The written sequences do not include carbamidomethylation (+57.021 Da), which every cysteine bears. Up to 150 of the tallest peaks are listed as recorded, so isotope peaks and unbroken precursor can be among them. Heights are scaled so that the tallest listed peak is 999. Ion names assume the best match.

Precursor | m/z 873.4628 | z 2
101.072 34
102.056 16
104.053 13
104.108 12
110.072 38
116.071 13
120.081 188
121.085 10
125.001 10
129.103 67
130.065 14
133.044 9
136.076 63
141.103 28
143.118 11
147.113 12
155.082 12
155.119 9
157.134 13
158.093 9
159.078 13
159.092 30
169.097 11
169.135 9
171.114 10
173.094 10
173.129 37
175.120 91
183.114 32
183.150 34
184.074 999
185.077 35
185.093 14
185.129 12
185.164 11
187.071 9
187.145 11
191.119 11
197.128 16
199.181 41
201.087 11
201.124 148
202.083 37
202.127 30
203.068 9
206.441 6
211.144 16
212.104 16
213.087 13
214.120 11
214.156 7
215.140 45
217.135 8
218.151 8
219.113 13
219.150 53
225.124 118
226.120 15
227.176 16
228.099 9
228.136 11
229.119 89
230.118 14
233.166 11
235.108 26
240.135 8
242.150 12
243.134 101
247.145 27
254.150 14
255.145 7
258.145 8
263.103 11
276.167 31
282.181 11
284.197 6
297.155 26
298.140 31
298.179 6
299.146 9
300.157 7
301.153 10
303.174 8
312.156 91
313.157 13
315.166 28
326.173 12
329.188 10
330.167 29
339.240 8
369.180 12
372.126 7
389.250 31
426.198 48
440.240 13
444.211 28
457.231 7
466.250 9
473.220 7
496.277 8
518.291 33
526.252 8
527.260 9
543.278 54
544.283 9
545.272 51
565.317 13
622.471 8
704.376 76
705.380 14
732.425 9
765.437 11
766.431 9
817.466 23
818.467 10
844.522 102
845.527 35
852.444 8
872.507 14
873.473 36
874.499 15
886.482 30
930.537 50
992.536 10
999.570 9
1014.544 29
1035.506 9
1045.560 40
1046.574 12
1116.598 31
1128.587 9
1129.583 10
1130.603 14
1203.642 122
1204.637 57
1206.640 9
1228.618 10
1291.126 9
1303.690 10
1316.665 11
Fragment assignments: 175.120 y1+ +R; 276.167 y2+ +T; 389.250 y3+ +I; 518.291 y4+ +E; 704.376 y5+ +W; 817.466 y6+ +I; 930.537 y7+ +L; 1045.560 y8+ +D; 1116.598 y9+ +A; 1203.642 y10+ +S; 243.134 b2+ +[Acetyl]-SL; 330.167 b3+ +S; 444.211 b4+ +N; 543.278 b5+ +V; 1228.618 b11+; 158.093 y1-NH3+; 225.124 b2-H2O+; 312.156 b3-H2O+; 426.198 b4-H2O+; 526.252 b5-NH3+; 102.056 a1+; 215.140 a2+; 240.135 int(VSA-H2O); 258.145 int(VSA); 297.155 int(LSN-H2O); 300.157 int(ADL); 301.153 int(SNV); 315.166 int(LSN); 159.092 imm. W; 313.157 b3-H2O+ iso1; 544.283 b5+ iso1; 705.380 y5+ iso1; 818.467 y6+ iso1; 1204.637 y10+ iso1
Hits:
1. [Acetyl]-SLSNVSADLIWEITR (confidence 0.90)
Modifications: acetylation on the N-terminus
Molecular formula: C77H124N20O26
Calculated mass: 1744.8996 Da
Explained intensity: 29%
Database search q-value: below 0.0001
Neutral mass: 1744.911 Da
Order not fixed by the main ion series: S1-L2

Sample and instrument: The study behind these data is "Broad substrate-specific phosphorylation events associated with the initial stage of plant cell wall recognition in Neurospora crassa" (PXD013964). Derived from Neurospora crassa. The sample: strain: FGSC 2489; genotype: wild type; medium: Vogel's salts, pre-grown on 2% sucrose; treatment: D-xylose; dose: 2 mM; time: 2 minute. Protease for the digest: trypsin. Instrument used: Q Exactive.